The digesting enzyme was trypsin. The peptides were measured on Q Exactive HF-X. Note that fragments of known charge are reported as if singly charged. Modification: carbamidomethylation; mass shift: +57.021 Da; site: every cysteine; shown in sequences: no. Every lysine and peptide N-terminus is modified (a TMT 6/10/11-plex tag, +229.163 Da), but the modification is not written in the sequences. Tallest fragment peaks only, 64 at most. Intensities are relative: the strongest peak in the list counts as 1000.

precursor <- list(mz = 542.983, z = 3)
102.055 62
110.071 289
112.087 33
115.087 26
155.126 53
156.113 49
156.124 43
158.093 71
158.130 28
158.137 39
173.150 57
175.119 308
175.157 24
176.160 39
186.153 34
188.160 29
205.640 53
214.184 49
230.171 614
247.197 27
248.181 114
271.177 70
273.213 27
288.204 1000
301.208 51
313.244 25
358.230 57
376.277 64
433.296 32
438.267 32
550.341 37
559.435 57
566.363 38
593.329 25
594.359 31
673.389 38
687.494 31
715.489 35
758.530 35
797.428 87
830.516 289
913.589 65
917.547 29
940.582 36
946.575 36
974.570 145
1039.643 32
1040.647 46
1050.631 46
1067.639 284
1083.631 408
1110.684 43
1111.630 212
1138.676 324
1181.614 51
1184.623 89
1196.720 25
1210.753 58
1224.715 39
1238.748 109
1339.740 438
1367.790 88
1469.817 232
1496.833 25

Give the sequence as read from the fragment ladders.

The neutral mass of the precursor (m/z 542.983, 3+) is 1625.927 Da.

We read the y series from the C-terminus, starting from water plus a proton (19.018):
y1 175.119: +156.101 = R
y2 288.204: +113.085 = L/I
y 797.428: +509.224 = an unassigned stretch
From the last y ion to the whole peptide (MH+): 829.51 = an unassigned stretch

For the b series, read from the N-terminus and start from a proton (1.007):
b2 715.489: +714.482 = a gap that could be K(+229.16) + Q, after taking off the terminal +229.16
b3 830.516: +115.027 = D
b4 917.547: +87.031 = S
b5 974.570: +57.023 = G
b6 1111.630: +137.060 = H
b7 1224.715: +113.085 = L/I
b8 1339.740: +115.025 = D
Last b ion to MH+ minus water: 269.18 = a gap that could be L/I + R

So far the sequence reads <714.482>DSGHLDLR, with masses in place of the unread parts. Read L as L or I.

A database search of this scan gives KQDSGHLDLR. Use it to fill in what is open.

(tmt)-K(tmt)Q accounts for the 714.482 gap (calc. 714.479).
Calculated mass 1625.925 Da; observed 1625.927 Da.

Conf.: 95%
Fragment matches:
110.071  imm(H)
112.087  imm(R-NH3)
158.093  y1-NH3
175.119  y1
230.171  whole tag
271.177  y2-NH3
288.204  y2
559.435  a1
687.494  a2
715.489  b2
797.428  y7
830.516  b3
917.547  b4
946.575  a5
974.570  b5
1083.631  a6
1111.630  b6
1196.720  a7
1224.715  b7
1339.740  b8